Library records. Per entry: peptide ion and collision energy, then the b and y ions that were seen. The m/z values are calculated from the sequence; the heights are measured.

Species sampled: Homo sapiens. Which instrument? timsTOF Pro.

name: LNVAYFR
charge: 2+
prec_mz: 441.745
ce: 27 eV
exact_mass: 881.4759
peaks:
#1 228.134/433 (b2)
#2 322.187/161 (y2)
#3 327.203/170 (b3)
#4 485.251/999 (y3)
#5 556.288/356 (y4)
#6 655.356/359 (y5)
#7 769.399/263 (y6)

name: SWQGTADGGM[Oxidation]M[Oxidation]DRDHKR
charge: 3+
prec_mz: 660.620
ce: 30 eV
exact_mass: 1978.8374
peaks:
#1 274.119/607 (b2)
#2 402.177/384 (b3)
#3 617.774/446 (y10(2+))
#4 710.806/999 (y12(2+))
#5 711.401/722 (y5)
#6 789.841/715 (y14(2+))
#7 853.870/338 (y15(2+))

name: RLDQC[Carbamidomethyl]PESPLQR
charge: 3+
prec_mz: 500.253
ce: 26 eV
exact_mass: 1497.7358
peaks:
#1 257.143/233 (b4(2+))
#2 270.192/221 (b2)
#3 303.178/175 (y2)
#4 385.219/488 (b3)
#5 416.262/259 (y3)
#6 493.722/431 (b8(2+))
#7 513.278/336 (b4)
#8 513.314/187 (y4)
#9 600.346/999 (y5)
#10 615.283/126 (y10(2+))
#11 673.309/385 (b5)
#12 729.389/210 (y6)
#13 826.442/309 (y7)
#14 899.404/122 (b7)
#15 986.436/107 (b8)

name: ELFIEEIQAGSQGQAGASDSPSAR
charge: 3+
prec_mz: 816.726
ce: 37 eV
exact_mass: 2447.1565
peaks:
#1 243.134/723 (b2)
#2 333.188/210 (y3)
#3 390.202/332 (b3)
#4 430.241/391 (y4)
#5 503.286/483 (b4)
#6 517.273/493 (y5)
#7 552.257/345 (y12(2+))
#8 616.287/263 (y13(2+))
#9 632.300/246 (y6)
#10 632.329/473 (b5)
#11 719.332/660 (y7)
#12 723.832/342 (y16(2+))
#13 761.372/467 (b6)
#14 787.861/864 (y17(2+))
#15 790.369/585 (y8)
#16 844.403/207 (y18(2+))
#17 847.390/999 (y9)
#18 874.456/243 (b7)
#19 918.428/375 (y10)
#20 973.446/30 (y20(2+))
#21 1002.514/276 (b8)
#22 1046.486/223 (y11)
#23 1073.551/200 (b9)
#24 1103.508/223 (y12)
#25 1103.522/187 (y22(2+))
#26 1130.573/332 (b10)
#27 1217.605/214 (b11)
#28 1231.566/187 (y13)
#29 1446.657/148 (y16)

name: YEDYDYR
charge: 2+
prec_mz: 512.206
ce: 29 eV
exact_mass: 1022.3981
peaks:
#1 293.113/281 (b2)
#2 338.182/886 (y2)
#3 408.140/117 (b3)
#4 453.209/260 (y3)
#5 616.273/454 (y4)
#6 731.299/999 (y5)
#7 860.342/493 (y6)

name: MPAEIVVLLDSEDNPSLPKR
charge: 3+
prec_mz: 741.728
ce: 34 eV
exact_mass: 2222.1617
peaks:
#1 300.695/441 (y5(2+))
#2 349.221/613 (y6(2+))
#3 400.267/428 (y3)
#4 406.243/218 (y7(2+))
#5 429.180/562 (b4)
#6 513.351/311 (y4)
#7 542.264/585 (b5)
#8 571.794/739 (y10(2+))
#9 600.383/432 (y5)
#10 629.307/414 (y11(2+))
#11 641.333/613 (b6)
#12 685.849/311 (y12(2+))
#13 697.436/753 (y6)
#14 740.401/260 (b7)
#15 742.391/999 (y13(2+))
#16 791.925/460 (y14(2+))
#17 811.478/283 (y7)
#18 841.460/121 (y15(2+))
#19 853.485/316 (b8)
#20 898.002/423 (y16(2+))
#21 926.505/488 (y8)
#22 962.523/316 (y17(2+))
#23 966.569/404 (b9)
#24 998.042/446 (y18(2+))
#25 1046.568/265 (y19(2+))
#26 1081.596/409 (b10)
#27 1142.580/139 (y10)
#28 1582.844/246 (y14)

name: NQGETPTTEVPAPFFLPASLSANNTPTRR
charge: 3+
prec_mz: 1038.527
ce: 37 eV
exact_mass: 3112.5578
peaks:
#1 243.109/999 (b2)
#2 300.130/453 (b3)
#3 429.173/410 (b4)
#4 529.320/460 (y4)
#5 530.221/417 (b5)
#6 692.868/625 (y13(2+))
#7 1029.050/712 (y19(2+))
#8 1057.480/604 (b10)
#9 1292.680/424 (y24(2+))
#10 1343.203/690 (y25(2+))

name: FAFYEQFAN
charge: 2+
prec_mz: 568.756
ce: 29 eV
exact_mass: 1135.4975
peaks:
#1 351.166/289 (y3)
#2 366.181/925 (b3)
#3 529.245/553 (b4)
#4 608.267/462 (y5)
#5 658.287/644 (b5)
#6 771.331/363 (y6)
#7 786.346/512 (b6)
#8 933.414/999 (b7)
#9 1004.451/363 (b8)

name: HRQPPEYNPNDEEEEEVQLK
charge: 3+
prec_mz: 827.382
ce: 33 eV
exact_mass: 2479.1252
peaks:
#1 260.197/471 (y2)
#2 294.167/677 (b2)
#3 373.191/949 (b6(2+))
#4 454.722/503 (b7(2+))
#5 487.324/644 (y4)
#6 511.744/892 (b8(2+))
#7 616.366/355 (y5)
#8 617.292/99 (b10(2+))
#9 674.805/726 (b11(2+))
#10 729.833/883 (y12(2+))
#11 739.326/999 (b12(2+))
#12 745.374/314 (b6)
#13 745.409/512 (y6)
#14 786.855/537 (y13(2+))
#15 868.369/850 (b14(2+))
#16 868.386/190 (y14(2+))
#17 874.452/669 (y7)
#18 908.437/322 (b7)
#19 932.908/561 (y15(2+))
#20 997.412/438 (b16(2+))
#21 1003.494/347 (y8)
#22 1022.480/561 (b8)
#23 1046.946/611 (b17(2+))
#24 1093.990/735 (y18(2+))
#25 1132.537/256 (y9)
#26 1247.564/239 (y10)

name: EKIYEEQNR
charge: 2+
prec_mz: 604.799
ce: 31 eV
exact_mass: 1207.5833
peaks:
#1 371.229/601 (b3)
#2 417.220/460 (y3)
#3 534.292/258 (b4)
#4 546.263/726 (y4)
#5 675.306/999 (y5)
#6 838.369/593 (y6)
#7 951.453/976 (y7)

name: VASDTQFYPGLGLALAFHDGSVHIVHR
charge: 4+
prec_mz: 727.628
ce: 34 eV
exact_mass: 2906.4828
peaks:
#1 258.145/772 (b3)
#2 411.246/363 (y3)
#3 578.802/726 (y10(2+))
#4 602.278/272 (b6)
#5 661.389/984 (y5)
#6 687.855/560 (y12(2+))
#7 744.397/696 (y13(2+))
#8 749.346/583 (b7)
#9 760.458/416 (y6)
#10 779.916/999 (y14(2+))
#11 836.458/204 (y15(2+))
#12 864.968/795 (y16(2+))
#13 904.511/469 (y8)
#14 912.410/620 (b8)
#15 950.021/363 (y18(2+))
#16 998.547/484 (y19(2+))
#17 1019.538/340 (y9)
#18 1217.643/325 (y22(2+))
#19 1420.711/98 (b14)

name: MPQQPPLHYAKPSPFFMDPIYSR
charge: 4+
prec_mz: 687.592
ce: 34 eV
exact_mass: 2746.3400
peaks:
#1 318.179/630 (y5(2+))
#2 357.159/739 (b3)
#3 425.214/554 (y3)
#4 441.213/504 (y7(2+))
#5 485.218/646 (b4)
#6 538.298/311 (y4)
#7 582.287/210 (b10(2+))
#8 635.351/999 (y5)
#9 679.323/118 (b6)
#10 680.324/403 (y11(2+))
#11 728.850/638 (y12(2+))
#12 738.377/504 (b13(2+))
#13 750.378/294 (y6)
#14 792.407/730 (b7)
#15 792.898/151 (y13(2+))
#16 860.437/285 (b15(2+))
#17 881.419/613 (y7)
#18 978.477/504 (y16(2+))
#19 1028.487/428 (y8)
#20 1083.546/529 (y18(2+))
#21 1175.555/714 (y9)
#22 1475.746/285 (b13)

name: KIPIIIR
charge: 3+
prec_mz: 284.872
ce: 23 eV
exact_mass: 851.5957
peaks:
#1 288.203/390 (y2)
#2 339.239/378 (b3)
#3 401.287/999 (y3)
#4 452.323/337 (b4)
#5 514.371/415 (y4)